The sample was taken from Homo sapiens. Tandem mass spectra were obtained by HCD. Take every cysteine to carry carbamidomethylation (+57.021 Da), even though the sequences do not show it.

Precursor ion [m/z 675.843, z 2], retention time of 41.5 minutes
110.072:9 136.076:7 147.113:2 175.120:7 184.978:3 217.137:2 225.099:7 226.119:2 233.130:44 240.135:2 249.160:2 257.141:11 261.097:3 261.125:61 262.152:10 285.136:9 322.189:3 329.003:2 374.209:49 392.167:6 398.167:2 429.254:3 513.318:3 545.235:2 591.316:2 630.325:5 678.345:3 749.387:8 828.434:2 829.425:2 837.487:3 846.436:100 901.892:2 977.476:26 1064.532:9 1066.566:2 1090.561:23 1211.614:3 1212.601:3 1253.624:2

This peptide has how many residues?
Peptide length = 12 residues.

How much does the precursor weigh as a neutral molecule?
Neutral mass: 1349.671 Da; formula: (m/z − 1.00728) × 2.

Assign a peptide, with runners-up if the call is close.
PYLMPASSLESR
Confidence: 99%
Next best: none

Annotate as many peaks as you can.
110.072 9 none
136.076 7 Y immonium
147.113 2 none
175.120 7 y1
184.978 3 none
217.137 2 none
225.099 7 none
226.119 2 none
233.130 44 a2
240.135 2 none
249.160 2 none
257.141 11 none
261.097 3 none
261.125 61 b2
262.152 10 y2
285.136 9 none
322.189 3 none
329.003 2 none
374.209 49 b3
392.167 6 none
398.167 2 none
429.254 3 none
513.318 3 none
545.235 2 none
591.316 2 y5
630.325 5 none
678.345 3 y6
749.387 8 y7
828.434 2 none
829.425 2 none
837.487 3 none
846.436 100 y8
901.892 2 none
977.476 26 y9
1064.532 9 none
1066.566 2 none
1090.561 23 y10
1211.614 3 none
1212.601 3 none
1253.624 2 y11

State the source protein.
Small ribosomal subunit protein mS39 (PTCD3, Q96EY7), residues 93 to 104.

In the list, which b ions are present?
b2 and b3.